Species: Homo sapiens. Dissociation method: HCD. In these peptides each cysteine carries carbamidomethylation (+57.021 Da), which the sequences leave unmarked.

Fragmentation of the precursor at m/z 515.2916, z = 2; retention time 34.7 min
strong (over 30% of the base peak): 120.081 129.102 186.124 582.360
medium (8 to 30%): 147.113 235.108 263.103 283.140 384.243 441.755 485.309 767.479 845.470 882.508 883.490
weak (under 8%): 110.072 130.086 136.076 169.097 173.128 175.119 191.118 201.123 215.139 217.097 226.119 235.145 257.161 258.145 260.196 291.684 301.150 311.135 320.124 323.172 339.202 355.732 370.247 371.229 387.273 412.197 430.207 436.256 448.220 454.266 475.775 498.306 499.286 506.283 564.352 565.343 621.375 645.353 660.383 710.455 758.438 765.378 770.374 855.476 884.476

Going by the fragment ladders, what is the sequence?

Taking the precursor at m/z 515.2916 with its charge of 2+, we get a neutral mass of 1028.569 Da.

Here is the y series, read from the C-terminus and starting from water plus a proton (19.018):
y1 147.113: +128.095 = K
y2 260.196: +113.083 = L/I
y4 485.309: +225.113 = possibly P + Q (order not shown)
y5 582.360: +97.051 = P
y6 710.455: +128.095 = K
y7 767.479: +57.024 = G
y8 882.508: +115.029 = D
Interval from the last y ion to the full peptide (MH+): 147.07 = F

b fragments, read from the N-terminus, starting with one proton (1.007):
b2 263.103: +262.096 = possibly D + F, or M + M (order not shown)
b3 320.124: +57.021 = G
b4 448.220: +128.096 = K
b 770.374: +322.154 = a gap (residues unknown)
MH+ less water exceeds the last b ion by 241.19, corresponding to possibly K + L/I (order not shown)

From these steps alone: FDGKP[225.113 Da]LK. L stands for leucine or isoleucine, which have the same mass.

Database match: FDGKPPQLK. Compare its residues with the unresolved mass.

225.113 Da is PQ, whose residues add up to 225.111.
Total: 1028.565 Da calculated, 1028.569 Da from the precursor.

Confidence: very high, 99%
Peak annotations:
F immonium	120.081
y1-H2O	129.102
y1-NH3	130.086
y1	147.113
int(GK)	186.124
int(PQ)	226.119
a2	235.108
y2	260.196
b2	263.103
y5++	291.684
int(DGK)	301.150
b3	320.124
int(PPQ)	323.172
int(PQL)	339.202
y6++	355.732
y3-H2O	370.247
y3-NH3	371.229
y7++	384.243
b4-H2O	430.207
int(PPQL)	436.256
y8++	441.755
b4	448.220
y4	485.309
prec-H2O++	506.283
y5	582.360
y6	710.455
y7	767.479
b7	770.374
y8	882.508